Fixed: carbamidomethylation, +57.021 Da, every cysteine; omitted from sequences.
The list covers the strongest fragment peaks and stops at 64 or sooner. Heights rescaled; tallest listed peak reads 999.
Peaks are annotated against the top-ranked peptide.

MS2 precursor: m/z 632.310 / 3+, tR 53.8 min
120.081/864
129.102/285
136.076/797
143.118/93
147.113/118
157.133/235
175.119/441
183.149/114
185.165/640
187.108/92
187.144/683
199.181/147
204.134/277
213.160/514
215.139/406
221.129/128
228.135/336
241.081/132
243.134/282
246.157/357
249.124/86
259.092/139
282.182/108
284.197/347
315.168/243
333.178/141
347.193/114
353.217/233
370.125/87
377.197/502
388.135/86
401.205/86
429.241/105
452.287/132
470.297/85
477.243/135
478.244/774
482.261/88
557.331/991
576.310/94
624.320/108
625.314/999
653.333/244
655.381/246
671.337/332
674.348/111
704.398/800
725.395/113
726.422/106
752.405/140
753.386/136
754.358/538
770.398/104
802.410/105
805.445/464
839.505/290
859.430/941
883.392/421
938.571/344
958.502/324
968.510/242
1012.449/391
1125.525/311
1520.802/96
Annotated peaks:
| m/z | ion |
|---|---|
| 175.119 | y1 |
| 246.157 | y2 |
| 377.197 | y3 |
| 478.244 | y4 |
| 625.314 | y5 |
| 754.358 | y6 |
| 883.392 | y7 |
| 1012.449 | y8 |
| 1125.525 | y9 |
| 215.139 | b2 |
| 401.205 | b4 |
| 671.337 | b7 |
| 770.398 | b8 |
| 482.261 | b5-H2O |
| 653.333 | b7-H2O |
| 753.386 | b8-NH3 |
| 187.144 | a2 |
| 185.165 | int VI-CO |
| 213.160 | int VI |
| 221.129 | int FT-CO |
| 241.081 | int EE-H2O |
| 243.134 | int IE |
| 249.124 | int FT |
| 259.092 | int EE |
| 370.125 | int EEE-H2O |
| 388.135 | int EEE |
| 120.081 | imm(F) |
Shortlist:
#1 TLADVNGVIEEEFTMAR - 99%
Bond coverage: 12 of 16; From protein: Kinesin heavy chain isoform 5C (KIF5C, O60282); Protein positions: 572-588; Taxon: Homo sapiens; Order not shown by the fragments: T1-L2, A3-D4, V5-G7

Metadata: The sample derives from Homo sapiens. Protein digestion was performed with trypsin. The fragmentation method was HCD.